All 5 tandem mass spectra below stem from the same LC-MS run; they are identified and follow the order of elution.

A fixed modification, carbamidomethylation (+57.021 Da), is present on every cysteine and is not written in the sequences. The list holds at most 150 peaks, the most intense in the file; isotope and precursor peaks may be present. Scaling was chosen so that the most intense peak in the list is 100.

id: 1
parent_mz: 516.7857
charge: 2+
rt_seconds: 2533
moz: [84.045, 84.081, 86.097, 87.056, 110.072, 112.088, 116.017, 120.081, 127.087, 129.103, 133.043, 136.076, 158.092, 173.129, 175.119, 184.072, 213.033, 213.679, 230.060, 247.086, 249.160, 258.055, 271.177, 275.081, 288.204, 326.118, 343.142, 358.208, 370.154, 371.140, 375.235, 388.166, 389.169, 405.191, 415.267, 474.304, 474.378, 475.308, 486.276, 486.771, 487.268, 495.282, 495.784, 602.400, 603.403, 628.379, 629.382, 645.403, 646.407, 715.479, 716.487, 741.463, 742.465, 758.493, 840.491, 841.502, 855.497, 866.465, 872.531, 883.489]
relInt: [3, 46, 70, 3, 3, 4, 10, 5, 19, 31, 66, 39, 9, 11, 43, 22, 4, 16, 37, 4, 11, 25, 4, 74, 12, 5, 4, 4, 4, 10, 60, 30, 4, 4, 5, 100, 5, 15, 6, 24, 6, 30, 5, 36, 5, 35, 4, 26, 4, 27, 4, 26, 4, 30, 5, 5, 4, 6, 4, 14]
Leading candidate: CNLK(+43.01)VSIR
Estimated confidence: 90%
Share of listed intensity explained: 60%
Cleavages seen: 7 of 7
Observed mass: 1031.557 Da
Peak identities:
474.30 → y4
275.08 → b2
86.10 → imm L/I
133.04 → a1
375.24 → y3
175.12 → y1
628.38 → y5-17
388.17 → b3
758.49 → y6
645.40 → y5
741.46 → y6-17
258.06 → b2-17
475.31 → y4 isotope
288.20 → y2
371.14 → b3-17
158.09 → y1-17
742.47 → y6-17 isotope
358.21 → y3-17
112.09 → imm R-17
370.15 → b3-18
247.09 → a2
389.17 → b3 isotope
872.53 → y7
629.38 → y5-17 isotope
646.41 → y5 isotope
271.18 → y2-17
87.06 → imm N

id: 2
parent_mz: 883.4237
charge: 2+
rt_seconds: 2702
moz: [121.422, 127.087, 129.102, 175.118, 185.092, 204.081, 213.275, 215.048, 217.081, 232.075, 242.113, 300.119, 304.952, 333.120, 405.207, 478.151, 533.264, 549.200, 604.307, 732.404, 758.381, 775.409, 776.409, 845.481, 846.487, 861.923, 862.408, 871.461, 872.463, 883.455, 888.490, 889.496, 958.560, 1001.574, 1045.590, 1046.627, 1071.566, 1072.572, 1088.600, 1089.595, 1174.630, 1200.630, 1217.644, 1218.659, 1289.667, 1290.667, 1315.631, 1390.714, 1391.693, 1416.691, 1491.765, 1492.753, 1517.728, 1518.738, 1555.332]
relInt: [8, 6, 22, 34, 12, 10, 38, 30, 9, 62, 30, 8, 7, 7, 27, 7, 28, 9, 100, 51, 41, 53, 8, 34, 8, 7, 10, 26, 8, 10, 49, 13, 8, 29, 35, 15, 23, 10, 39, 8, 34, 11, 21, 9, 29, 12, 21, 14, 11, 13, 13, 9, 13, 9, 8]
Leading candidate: ACTTDESLIK(+43.01)AQTER
Estimated confidence: 90%
Share of listed intensity explained: 58%
Cleavages seen: 11 of 14
Observed mass: 1764.833 Da
Peak identities:
604.31 → y5
232.08 → b2
775.41 → y6
888.49 → y7
758.38 → y6-17
1088.60 → y9
175.12 → y1
1001.57 → y8
533.26 → y4
405.21 → y3
871.46 → y7-17
1071.57 → y9-17
1217.64 → y10
1315.63 → y11-17
1416.69 → y12-17
889.50 → y7 isotope
1517.73 → y13-17
1200.63 → y10-17
1072.57 → y9-17 isotope
204.08 → a2
217.08 → int(TD)
1518.74 → y13-17 isotope
549.20 → b5
1089.60 → y9 isotope
776.41 → y6 isotope
872.46 → y7-17 isotope
333.12 → b3

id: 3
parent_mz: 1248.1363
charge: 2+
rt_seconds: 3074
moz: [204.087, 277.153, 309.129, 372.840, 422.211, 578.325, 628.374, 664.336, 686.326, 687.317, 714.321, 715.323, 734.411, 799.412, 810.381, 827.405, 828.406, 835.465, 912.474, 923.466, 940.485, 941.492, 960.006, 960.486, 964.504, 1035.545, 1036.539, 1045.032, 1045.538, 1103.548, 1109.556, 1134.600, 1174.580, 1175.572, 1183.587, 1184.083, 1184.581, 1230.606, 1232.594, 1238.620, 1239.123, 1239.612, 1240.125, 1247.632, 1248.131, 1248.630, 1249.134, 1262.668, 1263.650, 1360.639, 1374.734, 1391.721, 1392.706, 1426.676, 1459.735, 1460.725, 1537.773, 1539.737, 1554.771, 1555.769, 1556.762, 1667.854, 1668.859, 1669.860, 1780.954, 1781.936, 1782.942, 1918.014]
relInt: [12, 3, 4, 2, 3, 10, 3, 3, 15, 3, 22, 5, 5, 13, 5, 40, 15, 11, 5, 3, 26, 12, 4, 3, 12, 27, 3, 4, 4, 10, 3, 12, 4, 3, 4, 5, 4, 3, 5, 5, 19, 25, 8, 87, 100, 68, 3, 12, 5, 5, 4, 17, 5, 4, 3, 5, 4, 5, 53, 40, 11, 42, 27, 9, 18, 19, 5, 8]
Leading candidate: YLEGNHLIYEQVAETGVSSTRK picked at isotope +1
Estimated confidence: 99%
Share of listed intensity explained: 84%
Cleavages seen: 15 of 21
Observed mass: 2494.258 Da (M+1 peak)
Peak identities:
1248.13 → prec^2+ isotope
1247.63 → prec^2+
1248.63 → prec^2+ 2nd isotope
1554.77 → y14
1667.85 → y15
1555.77 → y14 isotope
827.41 → b7
1668.86 → y15 isotope
1035.55 → y10
940.49 → b8
714.32 → b6
1239.12 → prec-17^2+
1780.95 → y16
1391.72 → y13
828.41 → b7 isotope
686.33 → a6
799.41 → a7
1262.67 → y12
1134.60 → y11
964.50 → y9
941.49 → b8 isotope
835.47 → y8
1556.76 → y14 2nd isotope
578.33 → y5
1103.55 → b9
1669.86 → y15 2nd isotope
1918.01 → y17
734.41 → y7
1232.59 → b10
1360.64 → b11
715.32 → b6 isotope
1238.62 → prec-18^2+
810.38 → b7-17
1045.03 → y19^2+
309.13 → int(GNH)
1045.54 → y19^2+ isotope
1174.58 → b21^2+
1109.56 → y20^2+
1249.13 → prec^2+ 3rd isotope
1459.74 → b12
923.47 → b8-17
422.21 → int(GNHL)
277.15 → b2

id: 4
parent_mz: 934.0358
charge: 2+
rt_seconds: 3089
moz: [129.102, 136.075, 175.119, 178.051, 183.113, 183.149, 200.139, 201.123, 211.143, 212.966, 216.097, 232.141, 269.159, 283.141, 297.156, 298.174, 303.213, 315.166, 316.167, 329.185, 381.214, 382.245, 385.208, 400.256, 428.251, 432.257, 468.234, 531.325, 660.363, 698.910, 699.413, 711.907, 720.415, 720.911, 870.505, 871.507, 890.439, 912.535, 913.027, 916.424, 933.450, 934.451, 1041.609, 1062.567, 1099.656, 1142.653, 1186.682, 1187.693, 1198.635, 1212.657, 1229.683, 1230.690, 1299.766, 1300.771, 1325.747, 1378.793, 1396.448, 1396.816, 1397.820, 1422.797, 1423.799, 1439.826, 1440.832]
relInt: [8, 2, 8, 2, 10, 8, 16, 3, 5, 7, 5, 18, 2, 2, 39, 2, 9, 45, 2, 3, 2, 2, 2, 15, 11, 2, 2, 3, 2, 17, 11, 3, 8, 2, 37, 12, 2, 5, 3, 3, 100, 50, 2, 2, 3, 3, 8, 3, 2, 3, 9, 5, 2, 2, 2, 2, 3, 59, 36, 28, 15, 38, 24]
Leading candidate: VTNIPISTK(+43.01)PIEVEKR
Estimated confidence: 90%
Share of listed intensity explained: 49%
Cleavages seen: 12 of 15
Observed mass: 1866.057 Da
Peak identities:
315.17 → b3
297.16 → b3-18
1439.83 → y12
870.51 → y7
1422.80 → y12-17
1440.83 → y12 isotope
400.26 → a4
1423.80 → y12-17 isotope
871.51 → y7 isotope
428.25 → b4
183.11 → b2-18
303.21 → y2
1229.68 → y10
175.12 → y1
720.42 → y12^2+
183.15 → int(IP-28)
1230.69 → y10 isotope
211.14 → int(IP)
216.10 → int(TN)
201.12 → b2
1142.65 → y9
1212.66 → y10-17
711.91 → y12-17^2+
531.33 → y4
329.19 → int(TNI)
1041.61 → y8
1325.75 → y11-17
432.26 → y3
316.17 → b3 isotope
660.36 → y5
298.17 → int(PIS)
720.91 → y12^2+ isotope
382.25 → int(K(+43.01)PI)
269.16 → int(K(+43.01)P)

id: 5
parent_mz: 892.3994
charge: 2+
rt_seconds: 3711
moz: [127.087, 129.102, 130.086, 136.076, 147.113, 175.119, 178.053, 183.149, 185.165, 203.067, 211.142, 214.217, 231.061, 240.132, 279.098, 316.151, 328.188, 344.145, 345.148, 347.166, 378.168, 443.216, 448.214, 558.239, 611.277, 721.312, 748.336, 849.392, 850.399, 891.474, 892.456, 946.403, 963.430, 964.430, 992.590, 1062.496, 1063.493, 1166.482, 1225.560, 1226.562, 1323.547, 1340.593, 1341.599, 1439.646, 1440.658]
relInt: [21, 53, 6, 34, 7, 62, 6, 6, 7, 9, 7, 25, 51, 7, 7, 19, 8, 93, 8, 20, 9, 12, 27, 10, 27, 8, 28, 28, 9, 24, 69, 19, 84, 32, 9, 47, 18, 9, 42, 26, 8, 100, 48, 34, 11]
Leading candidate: DDLVDYVNTHYTGDR picked at isotope +1
Estimated confidence: 99%
Share of listed intensity explained: 79%
Cleavages seen: 12 of 14
Observed mass: 1782.784 Da (M+1 peak)
Peak identities:
1340.59 → y11
344.15 → b3
963.43 → y8
175.12 → y1
231.06 → b2
1341.60 → y11 isotope
1062.50 → y9
1225.56 → y10
136.08 → imm Y
1439.65 → y12
964.43 → y8 isotope
748.34 → y6
849.39 → y7
448.21 → y4
611.28 → y5
1226.56 → y10 isotope
347.17 → y3
316.15 → a3
946.40 → y8-17
1063.49 → y9 isotope
443.22 → b4
1440.66 → y12 isotope
558.24 → b5
203.07 → a2
378.17 → int(VDY)
850.40 → y7 isotope
328.19 → int(DLV)
721.31 → b6
1323.55 → y11-17
345.15 → b3 isotope
279.10 → int(DY)

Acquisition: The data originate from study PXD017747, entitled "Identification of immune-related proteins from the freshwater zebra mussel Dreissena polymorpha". The sample was sourced from Dreissena polymorpha. Digested with trypsin. The measurements were made on Q Exactive HF.